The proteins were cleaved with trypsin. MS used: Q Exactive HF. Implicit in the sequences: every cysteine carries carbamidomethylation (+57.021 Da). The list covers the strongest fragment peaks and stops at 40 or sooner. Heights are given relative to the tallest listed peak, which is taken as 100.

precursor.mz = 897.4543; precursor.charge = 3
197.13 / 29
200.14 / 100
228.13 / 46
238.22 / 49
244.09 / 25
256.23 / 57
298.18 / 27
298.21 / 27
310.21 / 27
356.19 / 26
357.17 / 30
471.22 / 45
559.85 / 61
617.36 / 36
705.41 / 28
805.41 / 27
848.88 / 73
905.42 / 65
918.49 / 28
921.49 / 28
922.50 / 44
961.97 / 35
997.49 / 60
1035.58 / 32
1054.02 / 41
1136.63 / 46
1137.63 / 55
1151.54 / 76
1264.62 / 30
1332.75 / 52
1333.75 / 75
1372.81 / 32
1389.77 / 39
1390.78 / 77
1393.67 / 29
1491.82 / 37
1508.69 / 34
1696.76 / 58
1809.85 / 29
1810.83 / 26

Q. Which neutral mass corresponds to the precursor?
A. (m/z − 1.00728) × 3 = 2689.341 Da.

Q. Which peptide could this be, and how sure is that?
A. NLQDIIAILGMDELSEDDKMTVAR, high, 99%

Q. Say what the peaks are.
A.
y6 705.41
y10 1151.54
y11 1264.62
y12 1393.67
y13 1508.69
y15 1696.76
y15²⁺ 848.88
y16 1809.85
y16²⁺ 905.42
y17²⁺ 961.97
y18²⁺ 997.49
y19²⁺ 1054.02
b2 228.13
b3 356.19
b4 471.22
a2 200.14
internal QD 244.09
internal IIA 298.21
internal LQD 357.17

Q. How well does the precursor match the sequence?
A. The calculated m/z equals 897.4507; accordingly, the error equals +4.0 ppm.

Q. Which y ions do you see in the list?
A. y6, y10, y11, y12, y13, y15, y16, y17, y18 and y19.

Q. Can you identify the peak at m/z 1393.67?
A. m/z 1393.67 is assigned as y12, that is, the last 12 residues (ELSEDDKMTVAR), charge 1+.